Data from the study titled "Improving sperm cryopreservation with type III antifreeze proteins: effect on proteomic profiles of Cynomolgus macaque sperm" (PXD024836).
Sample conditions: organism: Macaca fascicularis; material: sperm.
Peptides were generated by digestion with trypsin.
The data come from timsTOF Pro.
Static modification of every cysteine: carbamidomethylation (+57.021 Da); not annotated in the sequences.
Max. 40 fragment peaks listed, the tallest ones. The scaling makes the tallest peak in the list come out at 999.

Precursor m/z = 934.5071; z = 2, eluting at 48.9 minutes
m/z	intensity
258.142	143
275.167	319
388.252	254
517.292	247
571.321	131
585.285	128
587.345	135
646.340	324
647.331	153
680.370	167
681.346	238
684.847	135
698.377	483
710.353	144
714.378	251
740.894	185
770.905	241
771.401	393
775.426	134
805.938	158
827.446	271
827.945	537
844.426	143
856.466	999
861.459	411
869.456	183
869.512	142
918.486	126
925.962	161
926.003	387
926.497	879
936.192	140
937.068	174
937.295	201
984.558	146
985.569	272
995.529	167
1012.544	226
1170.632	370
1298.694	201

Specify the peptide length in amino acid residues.
15 residues long.

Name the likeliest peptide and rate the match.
{"ITINQQWKPIEELQK": 0.99}

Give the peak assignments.
m/z 275.17: y2+
m/z 388.25: y3+
m/z 517.29: y4+
m/z 646.34: y5+
m/z 856.47: y7+
m/z 984.56: y8+
m/z 1170.63: y9+
m/z 1298.69: y10+
m/z 770.91: y12++
m/z 827.45: y13++
m/z 698.38: b6+
m/z 1012.54: b8+
m/z 740.89: b12++
m/z 861.46: b14++
m/z 258.14: y2-NH3+
m/z 869.46: y14-NH3++
m/z 680.37: b6-H2O+
m/z 681.35: b6-NH3+
m/z 995.53: b8-NH3+
m/z 926.00: precursor-NH3++
m/z 771.40: y12++ isotope
m/z 827.95: y13++ isotope